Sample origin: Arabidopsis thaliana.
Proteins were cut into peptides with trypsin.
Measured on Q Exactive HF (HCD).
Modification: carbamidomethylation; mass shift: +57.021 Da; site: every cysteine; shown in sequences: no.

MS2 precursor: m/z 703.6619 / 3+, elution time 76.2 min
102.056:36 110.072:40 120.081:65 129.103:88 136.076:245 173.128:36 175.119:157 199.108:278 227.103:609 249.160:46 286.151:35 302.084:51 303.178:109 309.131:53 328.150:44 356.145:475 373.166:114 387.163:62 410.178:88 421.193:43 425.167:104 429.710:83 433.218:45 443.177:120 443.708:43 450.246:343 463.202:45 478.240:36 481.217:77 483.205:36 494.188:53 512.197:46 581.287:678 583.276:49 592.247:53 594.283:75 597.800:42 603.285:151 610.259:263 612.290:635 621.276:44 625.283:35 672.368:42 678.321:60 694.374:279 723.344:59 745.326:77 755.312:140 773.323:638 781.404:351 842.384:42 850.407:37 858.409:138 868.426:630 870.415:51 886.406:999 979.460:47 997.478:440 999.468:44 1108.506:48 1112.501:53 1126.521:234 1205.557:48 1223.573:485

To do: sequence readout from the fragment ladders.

The precursor appears at m/z 703.6619 with charge 3+; its neutral mass is 2107.964 Da.

y series read C-terminus first; origin at water plus a proton (19.018):
y1 175.119: +156.101 = R
y2 303.178: +128.059 = Q
y3 450.246: +147.068 = F
y4 581.287: +131.041 = M
y5 694.374: +113.087 = L/I
y6 781.404: +87.030 = S
y8 997.478: +216.074 = a gap that could be D + T, or E + S
y9 1126.521: +129.043 = E
y10 1223.573: +97.052 = P
Intact peptide (MH+) less the final y ion: 885.40 = an unassigned stretch

In the b series, reading runs from the N-terminus and begins at a proton (1.007):
b? 309.131: +308.124 = an unassigned stretch
b? 410.178: +101.047 = T
b? 481.217: +71.039 = A
b? 610.259: +129.042 = E
b? 773.323: +163.064 = Y
b? 886.406: +113.083 = L/I
b? 1112.501: +226.095 = a gap that could be E + P

Sequence with mass gaps: <gap 308.124>TAEYLPE<gap 216.074>SLMFQR. Any L could be I.

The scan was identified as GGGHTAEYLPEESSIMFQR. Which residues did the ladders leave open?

308.124 = GGGH (calculated 308.123)
216.074 = ES (calculated 216.075)
Whole peptide: calculated 2107.963 Da, measured 2107.964.

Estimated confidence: 99%
Peak annotations: 102.056 imm E | 110.072 imm H | 120.081 imm F | 136.076 imm Y | 175.119 y1 | 199.108 int. PE-CO | 227.103 int. PE | 286.151 y2-NH3 | 303.178 y2 | 309.131 b4 | 356.145 int. PEE | 387.163 b8++ | 410.178 b5 | 433.218 y3-NH3 | 443.177 int. PEES | 443.708 b9++ | 450.246 y3 | 463.202 b6-H2O | 481.217 b6 | 581.287 y4 | 592.247 b7-H2O | 603.285 y10-H2O++ | 610.259 b7 | 612.290 y10++ | 621.276 b12++ | 694.374 y5 | 745.326 a8 | 755.312 b8-H2O | 773.323 b8 | 781.404 y6 | 850.407 y14++ | 858.409 a9 | 886.406 b9 | 979.460 y8-H2O | 997.478 y8 | 1108.506 y9-H2O | 1112.501 b11 | 1126.521 y9 | 1205.557 y10-H2O | 1223.573 y10